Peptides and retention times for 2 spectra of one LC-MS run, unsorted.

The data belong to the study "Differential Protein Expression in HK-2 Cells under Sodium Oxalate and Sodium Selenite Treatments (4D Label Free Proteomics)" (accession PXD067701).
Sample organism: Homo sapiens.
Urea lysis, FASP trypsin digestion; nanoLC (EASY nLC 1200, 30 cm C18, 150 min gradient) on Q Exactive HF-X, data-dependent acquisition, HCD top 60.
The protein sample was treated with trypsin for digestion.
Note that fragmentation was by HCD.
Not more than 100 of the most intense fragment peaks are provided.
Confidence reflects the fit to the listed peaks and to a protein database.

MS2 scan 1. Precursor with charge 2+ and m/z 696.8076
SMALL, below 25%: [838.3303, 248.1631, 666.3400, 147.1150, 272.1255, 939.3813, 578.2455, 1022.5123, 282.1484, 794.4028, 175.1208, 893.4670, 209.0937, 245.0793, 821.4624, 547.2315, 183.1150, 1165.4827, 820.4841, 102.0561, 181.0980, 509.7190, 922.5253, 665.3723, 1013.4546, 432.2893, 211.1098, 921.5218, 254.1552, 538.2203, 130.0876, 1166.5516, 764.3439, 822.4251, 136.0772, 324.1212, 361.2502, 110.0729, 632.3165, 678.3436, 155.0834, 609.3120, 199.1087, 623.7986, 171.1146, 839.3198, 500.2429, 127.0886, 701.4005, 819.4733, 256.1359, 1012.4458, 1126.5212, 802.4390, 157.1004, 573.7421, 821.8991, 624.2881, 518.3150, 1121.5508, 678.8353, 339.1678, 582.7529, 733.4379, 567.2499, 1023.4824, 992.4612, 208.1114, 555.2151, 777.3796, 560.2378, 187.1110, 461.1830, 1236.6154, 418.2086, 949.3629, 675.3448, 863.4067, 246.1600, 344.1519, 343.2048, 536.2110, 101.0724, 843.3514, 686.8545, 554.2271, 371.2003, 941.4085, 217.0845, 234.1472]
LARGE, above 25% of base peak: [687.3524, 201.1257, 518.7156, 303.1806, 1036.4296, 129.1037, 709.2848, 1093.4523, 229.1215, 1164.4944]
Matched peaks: 175.1208 y1 +R, 303.1806 y2 +Q, 418.2086 y3 +D, 578.2455 y4 +C(+57.02), 709.2848 y5 +M, 838.3303 y6 +E, 939.3813 y7 +T, 1036.4296 y8 +P, 518.7156 y8++, 1093.4523 y9 +G, 547.2315 y9++, 1164.4944 y10 +A, 582.7529 y10++, 229.1215 b2 +EV, 560.2378 y4-H2O, 461.1830 y7-H2O++, 509.7190 y8-H2O++, 538.2203 y9-H2O++, 573.7421 y10-H2O++, 211.1098 b2-H2O, 282.1484 b3-H2O, 339.1678 b4-H2O, 102.0561 a1, 201.1257 a2, 101.0724 immonium Q
Potential peptides:
1. EVAGPTEMC(+57.02)DQR (prob. 0.99)
Retention time: 18.4 min

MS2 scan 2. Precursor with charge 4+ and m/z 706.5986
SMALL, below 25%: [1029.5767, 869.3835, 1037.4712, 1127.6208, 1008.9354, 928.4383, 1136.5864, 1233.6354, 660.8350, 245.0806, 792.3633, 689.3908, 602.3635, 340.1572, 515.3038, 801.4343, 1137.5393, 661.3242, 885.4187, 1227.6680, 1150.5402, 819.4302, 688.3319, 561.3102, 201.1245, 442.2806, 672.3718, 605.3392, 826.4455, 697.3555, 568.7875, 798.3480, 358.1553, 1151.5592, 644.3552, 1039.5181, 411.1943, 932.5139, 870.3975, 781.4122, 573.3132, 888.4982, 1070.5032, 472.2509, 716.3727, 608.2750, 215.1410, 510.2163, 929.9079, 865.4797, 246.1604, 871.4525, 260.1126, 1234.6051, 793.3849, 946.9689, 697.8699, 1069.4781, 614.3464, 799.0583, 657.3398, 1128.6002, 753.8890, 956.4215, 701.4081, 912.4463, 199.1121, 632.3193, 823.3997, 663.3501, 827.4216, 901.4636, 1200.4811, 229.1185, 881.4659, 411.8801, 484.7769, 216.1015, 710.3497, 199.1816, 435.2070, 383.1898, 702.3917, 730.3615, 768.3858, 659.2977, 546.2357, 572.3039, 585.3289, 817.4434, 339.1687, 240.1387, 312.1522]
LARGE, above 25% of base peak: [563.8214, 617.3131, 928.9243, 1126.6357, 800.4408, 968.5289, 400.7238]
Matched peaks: 442.2806 y4, 573.3132 y5 +M, 644.3552 y6 +A, 781.4122 y7 +H, 1039.5181 y9 +EE, 568.7875 y10++ +P, 1233.6354 y11 +P, 617.3131 y11++, 411.8801 y11+++, 660.8350 y12++ +S, 710.3497 y13++ +V, 753.8890 y14++ +S, 799.0583 y21+++, 245.0806 b2 +ED, 358.1553 b3 +L, 659.2977 b11++, 340.1572 b3-H2O, 411.1943 b4-H2O, 1069.4781 b9-H2O
Potential peptides:
1. EDLAYMNHIMVSVSPPEEHAMPIGR (prob. 0.99)
Retention time: 84.7 min